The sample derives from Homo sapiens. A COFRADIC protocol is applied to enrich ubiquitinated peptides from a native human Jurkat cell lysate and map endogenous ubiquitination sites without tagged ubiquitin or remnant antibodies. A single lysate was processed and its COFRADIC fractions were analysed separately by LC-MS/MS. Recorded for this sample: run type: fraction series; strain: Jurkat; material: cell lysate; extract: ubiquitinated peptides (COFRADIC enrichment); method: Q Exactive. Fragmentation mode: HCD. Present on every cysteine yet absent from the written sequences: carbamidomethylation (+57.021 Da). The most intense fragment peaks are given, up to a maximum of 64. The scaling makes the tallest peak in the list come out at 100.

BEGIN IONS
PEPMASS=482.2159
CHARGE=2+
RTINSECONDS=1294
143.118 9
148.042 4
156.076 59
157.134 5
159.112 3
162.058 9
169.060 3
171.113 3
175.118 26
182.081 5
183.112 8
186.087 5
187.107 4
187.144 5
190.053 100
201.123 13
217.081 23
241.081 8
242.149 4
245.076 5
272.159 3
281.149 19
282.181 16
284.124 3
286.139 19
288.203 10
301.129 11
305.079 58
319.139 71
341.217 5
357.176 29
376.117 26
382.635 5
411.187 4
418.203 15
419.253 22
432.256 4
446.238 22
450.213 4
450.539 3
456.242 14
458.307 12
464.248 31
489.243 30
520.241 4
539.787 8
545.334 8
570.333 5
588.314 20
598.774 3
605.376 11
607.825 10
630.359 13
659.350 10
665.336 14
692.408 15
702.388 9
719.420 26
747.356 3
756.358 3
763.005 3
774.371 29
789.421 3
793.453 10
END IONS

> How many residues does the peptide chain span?
The peptide is 8 residues long.

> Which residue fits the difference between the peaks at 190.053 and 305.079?
A residue mass of 115.027, that of aspartate (D), matches the observed gap of 115.026.

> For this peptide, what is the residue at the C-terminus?
It is histidine (H).

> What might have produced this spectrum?
1. [Acetyl]-M[Oxidation]DAVAVYH (0.99)

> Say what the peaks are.
156.076 is y1, 319.139 is y2, 418.203 is y3, 489.243 is y4, 588.314 is y5, 659.350 is y6, 774.371 is y7, 190.053 is b1, 305.079 is b2, 376.117 is b3, 301.129 is y2-H2O, 756.358 is y7-H2O, 241.081 is b2-CH4SO, 411.187 is b4-CH4SO, 162.058 is a1, 450.213 is precursor-CH4SO++, 143.118 is int. AV-CO, 171.113 is int. AV, 242.149 is int. AVA, 286.139 is int. DAV, 341.217 is int. AVAV, 357.176 is int. DAVA

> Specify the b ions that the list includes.
b1, b2 and b3.

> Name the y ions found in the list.
y1, y2, y3, y4, y5, y6 and y7.

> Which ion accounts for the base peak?
The peak at m/z 190.053 is assigned to b1, which represents the first residue (M), charge 1+.

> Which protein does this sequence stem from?
SH2 domain-containing protein 1A (SH2D1A, O60880), residues 1 to 8.